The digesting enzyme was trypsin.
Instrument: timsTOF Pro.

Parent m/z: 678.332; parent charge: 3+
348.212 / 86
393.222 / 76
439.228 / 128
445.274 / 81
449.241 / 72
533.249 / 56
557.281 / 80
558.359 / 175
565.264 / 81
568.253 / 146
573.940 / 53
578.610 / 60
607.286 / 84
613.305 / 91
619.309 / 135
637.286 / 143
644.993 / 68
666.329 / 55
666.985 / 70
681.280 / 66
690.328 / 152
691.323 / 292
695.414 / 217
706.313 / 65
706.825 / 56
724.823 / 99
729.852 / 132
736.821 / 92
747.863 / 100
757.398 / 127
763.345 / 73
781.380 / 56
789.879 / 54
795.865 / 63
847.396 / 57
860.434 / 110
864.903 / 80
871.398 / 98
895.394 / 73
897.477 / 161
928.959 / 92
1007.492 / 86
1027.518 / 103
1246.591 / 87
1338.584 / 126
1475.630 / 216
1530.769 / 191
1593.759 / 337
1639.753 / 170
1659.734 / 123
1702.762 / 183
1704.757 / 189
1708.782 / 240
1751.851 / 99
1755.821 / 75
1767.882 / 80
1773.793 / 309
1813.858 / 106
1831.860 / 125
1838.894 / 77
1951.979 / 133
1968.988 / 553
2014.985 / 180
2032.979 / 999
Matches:
1. LSTHHNLGM(ox)ESDHLNALK, 99%
Mods: oxidation on M9
Calculated mass: 2031.9796 Da
Share of listed intensity explained: 36%
Bonds covered: 9 of 17
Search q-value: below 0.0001
Precursor neutral mass: 2031.974 Da
Order not shown by the fragments: L1-H4, H5-N6, L7-G8, M9-E10, S11-D12, L17-K18
Marked peaks:
y(6)^2 348.212
b(4) 439.228
y(4) 445.274
y(8)^2 449.241
y(5) 558.359
b(6) 690.328
y(6) 695.414
b(8) 860.434
y(8) 897.477
b(12) 1338.584
b(13) 1475.630
y(14)-CH4SO 1530.769
b(15) 1702.762
b(16) 1773.793
precursor 2032.979